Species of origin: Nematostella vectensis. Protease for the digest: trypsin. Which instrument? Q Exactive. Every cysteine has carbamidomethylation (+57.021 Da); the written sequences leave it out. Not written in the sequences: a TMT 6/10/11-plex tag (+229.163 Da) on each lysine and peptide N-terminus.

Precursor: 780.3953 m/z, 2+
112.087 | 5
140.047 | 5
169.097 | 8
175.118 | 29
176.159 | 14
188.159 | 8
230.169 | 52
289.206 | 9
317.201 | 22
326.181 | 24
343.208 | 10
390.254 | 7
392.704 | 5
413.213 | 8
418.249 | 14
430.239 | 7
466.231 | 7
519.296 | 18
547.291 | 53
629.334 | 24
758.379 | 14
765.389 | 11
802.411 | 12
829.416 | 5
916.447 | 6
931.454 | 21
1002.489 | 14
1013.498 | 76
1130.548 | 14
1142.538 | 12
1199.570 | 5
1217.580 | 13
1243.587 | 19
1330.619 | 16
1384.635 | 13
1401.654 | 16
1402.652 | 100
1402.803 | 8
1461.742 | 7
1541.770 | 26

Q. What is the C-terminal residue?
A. Arginine, i.e. R.

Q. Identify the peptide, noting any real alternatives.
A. STEPSAEAQSPAR [secure, 99%]

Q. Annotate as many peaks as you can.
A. immonium R-NH3 (112.09), int(PA) (169.10), y1 (175.12), intact tag (230.17), a1 (289.21), b1 (317.20), y3-NH3 (326.18), y3 (343.21), a2 (390.25), y4-NH3 (413.21), b2 (418.25), y4 (430.24), a3 (519.30), b3 (547.29), y6 (629.33), y7 (758.38), b6 (802.41), y8 (829.42), y9 (916.45), b7 (931.45), b8 (1002.49), y10 (1013.50), b9 (1130.55), y11 (1142.54), b10-H2O (1199.57), b10 (1217.58), y12 (1243.59)

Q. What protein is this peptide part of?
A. Uncharacterized protein (NEMVEDRAFT_v1g248025, A7SXZ3), residues 145 to 157.

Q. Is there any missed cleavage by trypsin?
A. No.

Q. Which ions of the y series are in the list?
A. y1, y3, y4, y6, y7, y8, y9, y10, y11 and y12.

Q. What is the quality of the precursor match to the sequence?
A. The calculated m/z comes out at 780.3968, for an error of -1.9 ppm.